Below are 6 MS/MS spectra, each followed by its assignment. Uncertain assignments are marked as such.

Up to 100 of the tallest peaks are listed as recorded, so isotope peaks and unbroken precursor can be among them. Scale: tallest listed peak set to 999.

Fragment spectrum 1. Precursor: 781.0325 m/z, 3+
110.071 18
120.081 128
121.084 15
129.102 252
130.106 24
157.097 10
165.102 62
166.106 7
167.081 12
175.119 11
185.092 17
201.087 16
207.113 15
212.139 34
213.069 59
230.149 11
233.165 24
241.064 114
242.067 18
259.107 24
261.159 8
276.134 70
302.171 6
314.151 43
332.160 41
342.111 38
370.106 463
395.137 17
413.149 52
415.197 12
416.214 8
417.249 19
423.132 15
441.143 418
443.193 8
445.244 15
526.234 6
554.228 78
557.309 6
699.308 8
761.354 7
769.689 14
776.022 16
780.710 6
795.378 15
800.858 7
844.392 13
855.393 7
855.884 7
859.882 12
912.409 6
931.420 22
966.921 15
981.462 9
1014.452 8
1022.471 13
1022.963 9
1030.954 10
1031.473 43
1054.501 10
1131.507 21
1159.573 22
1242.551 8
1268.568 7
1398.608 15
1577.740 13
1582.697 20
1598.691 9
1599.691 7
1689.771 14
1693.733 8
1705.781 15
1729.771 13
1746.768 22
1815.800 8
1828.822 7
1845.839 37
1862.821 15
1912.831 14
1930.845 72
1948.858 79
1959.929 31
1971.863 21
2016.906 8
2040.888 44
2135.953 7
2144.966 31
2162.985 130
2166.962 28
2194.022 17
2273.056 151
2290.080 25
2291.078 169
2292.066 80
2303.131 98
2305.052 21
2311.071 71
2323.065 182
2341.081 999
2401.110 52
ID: unidentified

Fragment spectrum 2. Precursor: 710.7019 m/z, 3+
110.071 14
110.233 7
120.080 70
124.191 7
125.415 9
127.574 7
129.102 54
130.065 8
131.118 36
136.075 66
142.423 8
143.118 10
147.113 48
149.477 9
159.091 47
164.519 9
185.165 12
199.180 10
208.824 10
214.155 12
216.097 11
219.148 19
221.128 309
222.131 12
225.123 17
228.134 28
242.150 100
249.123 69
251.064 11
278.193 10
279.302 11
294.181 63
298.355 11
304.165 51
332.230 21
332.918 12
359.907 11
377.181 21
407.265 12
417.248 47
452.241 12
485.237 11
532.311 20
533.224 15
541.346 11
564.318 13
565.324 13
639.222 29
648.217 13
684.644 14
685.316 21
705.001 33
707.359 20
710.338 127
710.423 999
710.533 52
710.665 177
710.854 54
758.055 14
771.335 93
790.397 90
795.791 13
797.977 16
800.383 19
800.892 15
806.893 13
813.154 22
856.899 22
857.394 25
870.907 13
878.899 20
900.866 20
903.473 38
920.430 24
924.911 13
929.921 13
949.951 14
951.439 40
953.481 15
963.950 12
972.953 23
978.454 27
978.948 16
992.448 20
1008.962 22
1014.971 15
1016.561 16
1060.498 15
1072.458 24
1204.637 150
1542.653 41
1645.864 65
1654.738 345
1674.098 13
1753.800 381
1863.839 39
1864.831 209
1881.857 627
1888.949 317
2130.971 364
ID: LQNELDNVSTLLEEAEK[+57.0215]K (confidence 0.70)
Peak annotations:
1888.949	y16
1204.637	y10
242.150	b2
790.397	y6
1645.864	y14
129.102	y1-H2O
147.113	y1
903.473	y7
332.230	y2
532.311	y4
225.123	b2-NH3
1016.561	y8
214.155	a2
452.241	y7++
485.237	b4

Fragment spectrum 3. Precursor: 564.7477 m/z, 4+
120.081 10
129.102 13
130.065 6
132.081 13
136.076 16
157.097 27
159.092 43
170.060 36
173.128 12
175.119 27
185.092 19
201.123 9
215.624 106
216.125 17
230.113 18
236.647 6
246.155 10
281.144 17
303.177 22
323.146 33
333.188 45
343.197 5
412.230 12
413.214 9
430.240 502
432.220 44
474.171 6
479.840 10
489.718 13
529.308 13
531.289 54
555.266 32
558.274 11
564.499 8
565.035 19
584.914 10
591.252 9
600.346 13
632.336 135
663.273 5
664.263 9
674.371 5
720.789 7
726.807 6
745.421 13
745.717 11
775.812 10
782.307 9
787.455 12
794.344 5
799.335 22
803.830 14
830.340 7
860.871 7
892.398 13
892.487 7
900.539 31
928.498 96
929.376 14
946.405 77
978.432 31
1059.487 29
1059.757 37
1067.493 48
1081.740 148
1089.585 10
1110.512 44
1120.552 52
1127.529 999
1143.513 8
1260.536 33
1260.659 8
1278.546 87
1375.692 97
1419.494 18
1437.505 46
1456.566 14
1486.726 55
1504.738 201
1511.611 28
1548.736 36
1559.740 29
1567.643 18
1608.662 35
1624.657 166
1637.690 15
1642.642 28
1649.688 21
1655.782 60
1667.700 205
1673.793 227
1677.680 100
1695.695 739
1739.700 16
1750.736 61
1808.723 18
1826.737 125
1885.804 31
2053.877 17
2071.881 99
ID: SPWSNKYDPPLEDGAMPSAR and a calcium ion in place of two protons (+37.947 Da), position not fixed by the fragments (confidence 0.40)
Peak annotations:
1695.695	b15
430.240	y4
1667.700	y15-NH3
1624.657	b14
1826.737	b16
215.624	y4++
1677.680	b15-H2O
2071.881	y18
1278.546	y12
333.188	y3
159.092	Imm-W
1260.536	y12-H2O
978.432	b8
1885.804	y17
175.119	y1
157.097	a2
185.092	b2
1808.723	b16-H2O
1567.643	b13
2053.877	y18-H2O
216.125	y4++ 13C
281.144	y5++
136.076	Imm-Y
803.830	b14-H2O++
489.718	b8++
412.230	y4-H2O
775.812	b13-NH3++
246.155	y2
413.214	y4-NH3
591.252	y11++
726.807	b12++

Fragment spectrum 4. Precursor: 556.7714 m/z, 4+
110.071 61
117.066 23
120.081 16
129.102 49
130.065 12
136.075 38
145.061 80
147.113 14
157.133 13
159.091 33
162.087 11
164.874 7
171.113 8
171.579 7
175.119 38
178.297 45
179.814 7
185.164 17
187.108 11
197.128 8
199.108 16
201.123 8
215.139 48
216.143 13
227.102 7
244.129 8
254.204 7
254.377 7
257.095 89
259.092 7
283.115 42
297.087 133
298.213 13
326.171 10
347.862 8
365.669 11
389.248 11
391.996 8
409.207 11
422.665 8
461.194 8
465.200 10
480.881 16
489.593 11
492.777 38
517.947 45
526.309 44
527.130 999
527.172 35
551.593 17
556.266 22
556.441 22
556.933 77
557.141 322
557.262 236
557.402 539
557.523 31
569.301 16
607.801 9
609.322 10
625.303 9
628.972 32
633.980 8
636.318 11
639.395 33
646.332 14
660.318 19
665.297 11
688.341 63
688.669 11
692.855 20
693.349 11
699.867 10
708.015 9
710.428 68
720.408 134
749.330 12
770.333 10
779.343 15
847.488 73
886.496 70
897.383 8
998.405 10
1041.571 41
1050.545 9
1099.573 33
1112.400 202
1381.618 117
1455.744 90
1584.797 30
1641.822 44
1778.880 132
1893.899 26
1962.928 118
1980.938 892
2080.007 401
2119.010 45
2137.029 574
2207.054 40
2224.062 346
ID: SGVSDHWALD[+57.0215]DHHALHLTR (confidence 0.55) / SGVSDHWALDDH[+57.0215]HALHLTR (confidence 0.15) / SGVSDHWALDD[+57.0215]HHALHLTR (confidence 0.05)
Localization is not certain.
Peak annotations (first sequence):
1980.938	y16
2137.029	y18
2080.007	y17
2224.062	prec
1778.880	y14
1962.928	y16-H2O
1455.744	y12
145.061	b2
847.488	y7
710.428	y6
110.071	Imm-H
215.139	LT internal
2119.010	y18-H2O
1641.822	y13
526.309	y4
175.119	y1
492.777	y8++
639.395	y5
159.091	Imm-W
1099.573	y9
1893.899	y15
117.066	a2
692.855	y11++
216.143	LT internal 13C
389.248	y3
636.318	y10++
187.108	VS internal
244.129	b3
197.128	LT-H2O internal

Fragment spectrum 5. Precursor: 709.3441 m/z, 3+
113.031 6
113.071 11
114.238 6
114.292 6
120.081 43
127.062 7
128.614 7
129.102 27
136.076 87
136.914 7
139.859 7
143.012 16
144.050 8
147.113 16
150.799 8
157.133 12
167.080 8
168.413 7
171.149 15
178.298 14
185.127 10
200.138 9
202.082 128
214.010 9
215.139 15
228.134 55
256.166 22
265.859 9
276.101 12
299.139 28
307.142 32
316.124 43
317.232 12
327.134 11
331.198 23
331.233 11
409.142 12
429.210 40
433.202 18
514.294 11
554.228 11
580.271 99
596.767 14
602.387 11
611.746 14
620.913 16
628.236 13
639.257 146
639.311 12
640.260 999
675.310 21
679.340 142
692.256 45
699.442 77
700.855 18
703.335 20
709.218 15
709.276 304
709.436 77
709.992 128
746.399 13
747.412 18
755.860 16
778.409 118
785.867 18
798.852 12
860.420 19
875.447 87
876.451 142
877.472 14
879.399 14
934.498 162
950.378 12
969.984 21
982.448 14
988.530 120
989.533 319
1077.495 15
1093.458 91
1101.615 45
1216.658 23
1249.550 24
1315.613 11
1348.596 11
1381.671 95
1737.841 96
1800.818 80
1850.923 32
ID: GMSLNLEPDNVGVVVFGNDK with a sodium ion in place of a proton (+21.982 Da); the site is not settled (confidence 0.90)
Peak annotations:
934.498	y9
679.340	y6
778.409	y7
580.271	y5
1737.841	y16
1381.671	y13
1093.458	b10
120.081	Imm-F
1850.923	y17
129.102	y1-H2O
1249.550	b12
256.166	VGV internal
703.335	prec-H2O+++
860.420	y16-H2O++
433.202	y4
755.860	y14++
147.113	y1
877.472	y8
276.101	b3

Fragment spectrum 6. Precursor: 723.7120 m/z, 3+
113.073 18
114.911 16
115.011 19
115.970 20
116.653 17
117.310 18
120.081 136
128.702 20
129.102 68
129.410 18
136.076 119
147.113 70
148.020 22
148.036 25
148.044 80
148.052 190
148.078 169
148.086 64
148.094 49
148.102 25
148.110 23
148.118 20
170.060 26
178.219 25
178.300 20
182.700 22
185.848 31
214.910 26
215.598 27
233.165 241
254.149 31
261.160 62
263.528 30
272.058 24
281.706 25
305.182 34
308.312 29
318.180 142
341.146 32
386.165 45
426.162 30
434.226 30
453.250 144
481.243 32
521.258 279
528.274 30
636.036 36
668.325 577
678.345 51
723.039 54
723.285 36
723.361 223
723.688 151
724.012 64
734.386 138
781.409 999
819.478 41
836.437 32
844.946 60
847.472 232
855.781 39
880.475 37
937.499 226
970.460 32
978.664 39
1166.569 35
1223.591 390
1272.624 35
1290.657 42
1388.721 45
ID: IFGYPVGIVGNN[+0.9840]GVLFSESAK (confidence 0.65) / IFGYPVGIVGN[+0.9840]NGVLFSESAK (confidence 0.30)
Localization is not certain.
Peak annotations (first sequence):
781.409	y7
668.325	y6
1223.591	y12
521.258	y5
233.165	a2
847.472	b8
937.499	y9
453.250	a4
318.180	b3
734.386	b7
120.081	Imm-F
136.076	Imm-Y
147.113	y1
129.102	y1-H2O
261.160	b2
844.946	y17++
386.165	VGNN[+0.9840] internal
1388.721	b14
819.478	a8
880.475	y8
1166.569	y11
1272.624	b13-NH3
305.182	y3
836.437	y17-NH3++
481.243	b4
254.149	PVG internal
434.226	y4

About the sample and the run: The material is from Homo sapiens. Affinity purification-mass spectrometry of Twin-Strep-tagged PD-1 expressed in Jurkat T cells to define the PD-1 interactome after contact with Raji B cells, with or without PD-L1 and the superantigen SEE. Cells were lysed before or 2 and 5 min after contact, with untagged PD-1 Jurkat cells as specificity controls, in three biological replicates. The runs here are peak lists from data-dependent runs used for spectral library building. Peptides were generated by digestion with trypsin. Analysis was carried out on Orbitrap Fusion Lumos. Processing: isotope clusters collapsed and converted to charge 1; other peaks left as measured.